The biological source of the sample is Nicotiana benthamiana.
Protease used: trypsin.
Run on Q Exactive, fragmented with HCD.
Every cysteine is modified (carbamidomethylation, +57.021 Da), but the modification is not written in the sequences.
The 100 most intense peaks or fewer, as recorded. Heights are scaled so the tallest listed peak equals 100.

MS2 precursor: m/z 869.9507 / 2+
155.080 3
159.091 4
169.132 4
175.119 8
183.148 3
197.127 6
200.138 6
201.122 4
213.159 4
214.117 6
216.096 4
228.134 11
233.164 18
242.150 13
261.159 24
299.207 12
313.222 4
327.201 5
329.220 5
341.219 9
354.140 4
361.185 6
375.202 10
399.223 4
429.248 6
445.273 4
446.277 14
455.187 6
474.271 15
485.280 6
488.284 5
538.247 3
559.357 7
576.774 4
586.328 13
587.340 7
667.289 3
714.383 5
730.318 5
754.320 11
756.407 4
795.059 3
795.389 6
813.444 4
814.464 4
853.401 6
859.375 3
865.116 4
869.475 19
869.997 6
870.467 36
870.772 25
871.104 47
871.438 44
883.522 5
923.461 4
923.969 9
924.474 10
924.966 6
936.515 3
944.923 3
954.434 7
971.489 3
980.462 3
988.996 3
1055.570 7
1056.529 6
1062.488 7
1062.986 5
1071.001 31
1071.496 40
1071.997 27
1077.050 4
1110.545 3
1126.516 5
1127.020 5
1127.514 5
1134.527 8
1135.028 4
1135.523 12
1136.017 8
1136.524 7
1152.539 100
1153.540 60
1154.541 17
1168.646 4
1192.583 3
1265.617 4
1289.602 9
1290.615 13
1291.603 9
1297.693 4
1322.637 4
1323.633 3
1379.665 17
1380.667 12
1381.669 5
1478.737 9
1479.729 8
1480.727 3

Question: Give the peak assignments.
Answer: VGG internal (214.117), GGI internal (228.134), a2 (233.164), b2 (261.159), VGGI internal (327.201), FVGG internal (361.185), PTTV internal (399.223), a5 (446.277), b5 (474.271), y4 (538.247), y10²⁺ (576.774), y5 (667.289), y6 (754.320), y7 (853.401), y8 (954.434), y10-H2O (1134.527), y10-NH3 (1135.523), y10-NH3 isotope (1136.524), y10 (1152.539), y10 isotope (1153.540), y10 2nd isotope (1154.541), y11 (1265.617), y12 (1322.637), y12 isotope (1323.633), y13 (1379.665), y13 isotope (1380.667), y13 2nd isotope (1381.669), y14 (1478.737), y14 isotope (1479.729), y14 2nd isotope (1480.727)

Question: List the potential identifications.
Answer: IFVGGIPTTVSEDEFK
Estimated probability: 99%

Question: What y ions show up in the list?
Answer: y4, y5, y6, y7, y8, y10, y11, y12, y13 and y14.